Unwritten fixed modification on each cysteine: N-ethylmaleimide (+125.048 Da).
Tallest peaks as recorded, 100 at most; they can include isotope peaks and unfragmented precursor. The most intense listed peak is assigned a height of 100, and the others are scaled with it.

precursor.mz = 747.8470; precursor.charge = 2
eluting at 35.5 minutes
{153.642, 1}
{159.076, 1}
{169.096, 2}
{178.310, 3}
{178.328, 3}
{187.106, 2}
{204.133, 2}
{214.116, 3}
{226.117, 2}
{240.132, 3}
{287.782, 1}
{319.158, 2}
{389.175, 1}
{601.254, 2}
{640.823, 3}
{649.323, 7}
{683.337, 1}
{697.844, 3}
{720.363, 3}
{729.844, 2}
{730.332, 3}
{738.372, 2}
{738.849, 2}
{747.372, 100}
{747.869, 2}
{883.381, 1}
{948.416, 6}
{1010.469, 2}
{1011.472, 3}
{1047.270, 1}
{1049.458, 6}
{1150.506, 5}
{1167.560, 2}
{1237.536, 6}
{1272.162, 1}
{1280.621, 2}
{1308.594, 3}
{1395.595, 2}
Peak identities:
649.323 → y5
1049.458 → y8
1237.536 → y10
948.416 → y7
1150.506 → y9
720.363 → y6
240.132 → b3-H2O
169.096 → b2-H2O
1395.595 → y12
187.106 → b2
389.175 → int(PYQ)
159.076 → int(SA)
Sequences that fit:
#1 VSASTTCAPYQNK: 99%
Modifications: only the fixed ones
Molecular formula: C63H99N17O23S
Mass error: -1.7 ppm
Matched intensity: 23%
Bonds covered: 8 of 12
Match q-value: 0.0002

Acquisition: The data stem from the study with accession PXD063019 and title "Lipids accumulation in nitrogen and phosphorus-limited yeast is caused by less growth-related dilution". Species in the dataset: Yarrowia lipolytica and Rhodotorula toruloides. Proteins were cut into peptides with trypsin. Fragmentation: HCD.